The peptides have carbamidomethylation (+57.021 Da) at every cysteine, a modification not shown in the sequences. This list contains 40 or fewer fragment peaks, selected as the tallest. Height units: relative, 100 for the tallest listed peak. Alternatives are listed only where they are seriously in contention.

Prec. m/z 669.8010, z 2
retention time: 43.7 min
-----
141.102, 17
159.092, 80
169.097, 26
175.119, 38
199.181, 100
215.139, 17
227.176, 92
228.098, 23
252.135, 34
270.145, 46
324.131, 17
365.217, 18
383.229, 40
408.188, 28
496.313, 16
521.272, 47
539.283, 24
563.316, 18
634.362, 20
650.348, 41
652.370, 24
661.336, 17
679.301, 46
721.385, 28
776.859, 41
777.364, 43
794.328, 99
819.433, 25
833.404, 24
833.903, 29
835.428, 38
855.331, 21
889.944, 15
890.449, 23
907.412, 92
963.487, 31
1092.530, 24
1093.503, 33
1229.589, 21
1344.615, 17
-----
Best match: SSAWLDSSSENR (0.90)
Theoretical neutral mass: 1337.5848 Da | Precursor mass error: +2.0 ppm | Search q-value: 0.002 | Organism: Homo sapiens | Specificity: one end was not made by the enzyme
Matched peaks: 794.328 [y7] | 907.412 [y8] | 159.092 [imm. W] | 679.301 [y6] | 175.119 [y1] | 228.098 [b3-H2O]

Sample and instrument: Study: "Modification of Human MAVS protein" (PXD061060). The sample was taken from Homo sapiens. The study maps succination sites on the human MAVS protein. MAVS was expressed in HEK293 cells, immunoprecipitated, gel-purified and digested with trypsin for LC-MS/MS identification of modified residues. Sample conditions: strain: HEK293; material: immunoprecipitated MAVS protein gel band; genotype: MAVS overexpression (plasmid transfection); time: 24 h after transfection; extract: MAVS immunoprecipitation, in-gel trypsin digest. The peptides result from digestion with trypsin. Data were collected with HCD fragmentation on Orbitrap Exploris 480.